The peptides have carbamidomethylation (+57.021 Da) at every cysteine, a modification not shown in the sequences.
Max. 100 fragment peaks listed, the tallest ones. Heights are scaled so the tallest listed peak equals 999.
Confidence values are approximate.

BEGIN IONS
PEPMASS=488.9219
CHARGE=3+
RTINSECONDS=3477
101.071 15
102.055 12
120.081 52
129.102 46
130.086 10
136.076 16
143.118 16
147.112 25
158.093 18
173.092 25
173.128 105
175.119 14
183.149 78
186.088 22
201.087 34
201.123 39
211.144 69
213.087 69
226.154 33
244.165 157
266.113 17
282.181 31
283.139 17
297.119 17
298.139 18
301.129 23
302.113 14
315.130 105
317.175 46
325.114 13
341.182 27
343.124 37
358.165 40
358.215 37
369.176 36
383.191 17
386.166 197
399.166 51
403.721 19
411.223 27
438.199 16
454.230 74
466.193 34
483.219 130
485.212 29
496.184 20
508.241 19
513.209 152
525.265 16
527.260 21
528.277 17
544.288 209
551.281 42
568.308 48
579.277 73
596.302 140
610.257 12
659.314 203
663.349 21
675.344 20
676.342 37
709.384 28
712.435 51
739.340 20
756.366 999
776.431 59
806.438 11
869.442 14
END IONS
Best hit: AENAPIIPDWNPK (99%)
Formula: C67H101N17O20
Intensity explained: 76%
Assignments: imm. E 102.055, y1-H2O+ 129.102, y1-NH3+ 130.086, y1+ 147.112, internal NA-CO 158.093, a2+ 173.092, internal PI-CO 183.149, internal NA 186.088, b2+ 201.087, internal PI 211.144, internal PD 213.087, y2-H2O+ 226.154, y2+ 244.165, internal API 282.181, internal NAP 283.139, b3-H2O+ 297.119, internal WN 301.129, internal DW 302.113, b3+ 315.130, y3-NH3+ 341.182, b4+ 386.166, internal PDW 399.166, b5-NH3+ 466.193, b5+ 483.219, internal PDWN 513.209, y4-NH3+ 527.260, y4+ 544.288, a6+ 568.308, b6-NH3+ 579.277, b6+ 596.302, internal PDWNP 610.257, y5+ 659.314, b7+ 709.384, y6-NH3+ 739.340, y6+ 756.366, b8+ 806.438, y7+ 869.442

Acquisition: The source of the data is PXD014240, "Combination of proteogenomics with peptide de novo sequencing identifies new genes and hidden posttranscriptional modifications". The sample originates from Sordaria macrospora. Recorded for this sample: strain: R19027 (wild type); genotype: wild type; genome: PRJNA391581; material: mycelium; time: 7 days; medium: BMM liquid medium; method: trypsin digestion, pH 8. The digestion used trypsin.